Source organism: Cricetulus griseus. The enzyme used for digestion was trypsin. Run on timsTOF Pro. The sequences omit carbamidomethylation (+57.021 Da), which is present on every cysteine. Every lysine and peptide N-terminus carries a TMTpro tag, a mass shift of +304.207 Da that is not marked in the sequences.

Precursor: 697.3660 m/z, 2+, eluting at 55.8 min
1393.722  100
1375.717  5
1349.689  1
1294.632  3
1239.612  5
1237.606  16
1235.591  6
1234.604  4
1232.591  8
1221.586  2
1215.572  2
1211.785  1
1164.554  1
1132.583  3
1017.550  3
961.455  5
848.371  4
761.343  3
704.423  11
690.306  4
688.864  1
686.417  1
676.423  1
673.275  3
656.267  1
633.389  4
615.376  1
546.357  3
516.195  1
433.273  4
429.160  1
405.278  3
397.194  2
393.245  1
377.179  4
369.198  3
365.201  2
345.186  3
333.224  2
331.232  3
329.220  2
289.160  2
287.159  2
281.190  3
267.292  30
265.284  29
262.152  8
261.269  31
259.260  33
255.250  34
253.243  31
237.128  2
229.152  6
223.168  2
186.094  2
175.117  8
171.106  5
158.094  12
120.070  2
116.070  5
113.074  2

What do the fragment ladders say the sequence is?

A precursor at m/z 697.3660 with charge 2+ means a neutral mass of 1392.717 Da.

y series, reading in from the C-terminus, initial value water plus a proton (19.018):
y1 175.117: +156.099 = R
y2 262.152: +87.035 = S
y3 377.179: +115.027 = D
y ion 690.306: +313.127 = a stretch that the mass alone does not identify
y ion 761.343: +71.037 = A
y ion 848.371: +87.028 = S
y ion 961.455: +113.084 = L/I
Delta mass, final y ion to intact peptide (MH+): 432.27 = Q with the terminal +304.21

b series, read from the N-terminus, starting from a proton (1.007):
b1 433.273: +432.266 = Q with the terminal +304.21
b2 546.357: +113.084 = L/I
b3 633.389: +87.032 = S
b4 704.423: +71.034 = A
b ion 1017.550: +313.127 = a stretch that the mass alone does not identify
b ion 1132.583: +115.033 = D
From the end of the b ladder to the whole peptide (MH+, less water): 243.13 = a gap that fits R + S (order open)

So far the sequence reads QLSA[313.127]DSR, with masses in place of the unread parts. L = Leu or Ile.

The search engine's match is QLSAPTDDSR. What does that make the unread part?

313.127 Da is PTD, whose residues add up to 313.127.
Total: 1392.717 Da calculated, 1392.717 Da from the precursor.

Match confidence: almost certain, 99%
Fragment assignments: 158.09 -> y1-NH3 | 175.12 -> y1 | 262.15 -> y2 | 377.18 -> y3 | 405.28 -> a1 | 433.27 -> b1 | 546.36 -> b2 | 615.38 -> b3-H2O | 633.39 -> b3 | 673.28 -> y6-NH3 | 686.42 -> b4-H2O | 688.86 -> precursor-NH3 2+ | 690.31 -> y6 | 704.42 -> b4 | 761.34 -> y7 | 848.37 -> y8 | 961.46 -> y9 | 1017.55 -> b7 | 1132.58 -> b8 | 1393.72 -> precursor